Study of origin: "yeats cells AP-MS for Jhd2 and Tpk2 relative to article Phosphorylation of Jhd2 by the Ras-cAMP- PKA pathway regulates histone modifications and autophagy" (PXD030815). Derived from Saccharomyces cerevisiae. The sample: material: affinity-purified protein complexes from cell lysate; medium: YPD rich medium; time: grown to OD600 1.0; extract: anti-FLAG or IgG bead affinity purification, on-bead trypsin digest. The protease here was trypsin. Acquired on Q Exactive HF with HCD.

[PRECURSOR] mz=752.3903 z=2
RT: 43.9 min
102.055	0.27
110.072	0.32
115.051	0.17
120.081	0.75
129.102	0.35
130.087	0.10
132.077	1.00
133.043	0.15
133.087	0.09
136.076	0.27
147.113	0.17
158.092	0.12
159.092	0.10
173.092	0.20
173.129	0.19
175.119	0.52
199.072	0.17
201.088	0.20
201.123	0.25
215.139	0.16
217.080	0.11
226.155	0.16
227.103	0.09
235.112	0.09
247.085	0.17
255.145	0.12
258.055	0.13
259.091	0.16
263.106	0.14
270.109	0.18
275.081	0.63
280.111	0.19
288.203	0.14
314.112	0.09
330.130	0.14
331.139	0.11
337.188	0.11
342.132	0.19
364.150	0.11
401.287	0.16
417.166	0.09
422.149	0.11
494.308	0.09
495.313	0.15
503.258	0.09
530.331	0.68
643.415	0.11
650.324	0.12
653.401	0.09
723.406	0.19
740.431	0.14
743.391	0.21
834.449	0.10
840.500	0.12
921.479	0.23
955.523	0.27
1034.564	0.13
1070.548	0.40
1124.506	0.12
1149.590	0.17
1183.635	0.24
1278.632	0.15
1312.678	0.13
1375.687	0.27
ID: KPEDLSALFGVGDR (confident, 99%)
Chemical formula: C66H106N18O22
Precursor error: -4.6 ppm
Intensity explained: 27%
Bond coverage: 9 of 13
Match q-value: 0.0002
Organism: Saccharomyces cerevisiae
Precursor neutral mass: 1502.766 Da
Order not shown by the fragments: A7-L8, G10-D13
Peak annotations: 102.055 immonium E, 120.081 immonium F, 158.092 y_1-NH3, 175.119 y_1, 226.155 b_2, 337.188 b_3-H2O, 342.132 internal-PED, 503.258 y_5, 650.324 y_6, 743.391 precursor-H2O++, 834.449 y_8, 921.479 y_9, 1034.564 y_10, 1149.590 y_11, 1278.632 y_12, 1375.687 y_13